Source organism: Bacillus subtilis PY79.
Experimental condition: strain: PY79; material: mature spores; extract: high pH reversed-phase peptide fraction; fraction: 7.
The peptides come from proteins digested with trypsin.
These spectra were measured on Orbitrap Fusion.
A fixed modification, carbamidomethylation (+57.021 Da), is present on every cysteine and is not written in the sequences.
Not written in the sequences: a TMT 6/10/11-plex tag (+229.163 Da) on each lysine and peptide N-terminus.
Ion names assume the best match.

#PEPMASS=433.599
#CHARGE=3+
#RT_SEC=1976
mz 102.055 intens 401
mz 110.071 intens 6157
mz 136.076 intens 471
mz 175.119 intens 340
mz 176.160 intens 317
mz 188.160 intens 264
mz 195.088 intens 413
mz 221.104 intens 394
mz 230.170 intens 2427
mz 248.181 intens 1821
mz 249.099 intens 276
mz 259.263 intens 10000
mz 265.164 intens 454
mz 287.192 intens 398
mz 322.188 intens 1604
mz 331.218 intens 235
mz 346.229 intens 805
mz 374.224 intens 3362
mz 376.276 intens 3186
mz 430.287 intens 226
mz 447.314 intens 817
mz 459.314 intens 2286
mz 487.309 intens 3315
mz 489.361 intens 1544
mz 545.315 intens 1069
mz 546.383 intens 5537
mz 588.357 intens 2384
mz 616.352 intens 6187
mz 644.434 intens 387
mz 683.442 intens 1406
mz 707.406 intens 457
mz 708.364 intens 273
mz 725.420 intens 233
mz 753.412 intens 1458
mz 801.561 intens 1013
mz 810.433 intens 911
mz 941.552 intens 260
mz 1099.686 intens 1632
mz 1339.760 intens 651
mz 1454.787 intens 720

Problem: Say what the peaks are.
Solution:
  376.276 y1+
  489.361 y2+
  546.383 y3+
  683.442 y4+
  287.192 b1+
  374.224 b2+
  487.309 b3+
  616.352 b4+
  753.412 b5+
  810.433 b6+
  346.229 a2+
  459.314 a3+
  588.357 a4+
  725.420 a5+
  195.088 internal HG
  102.055 Imm-E
  110.071 Imm-H
  230.170 cleaved tag

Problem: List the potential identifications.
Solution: GSIEHGLK
How sure: near certain, 99%
Close rivals: none in contention

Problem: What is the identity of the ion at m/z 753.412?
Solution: The peak at m/z 753.412 comes from b5+, that is, the first 5 residues (GSIEH), charge 1+.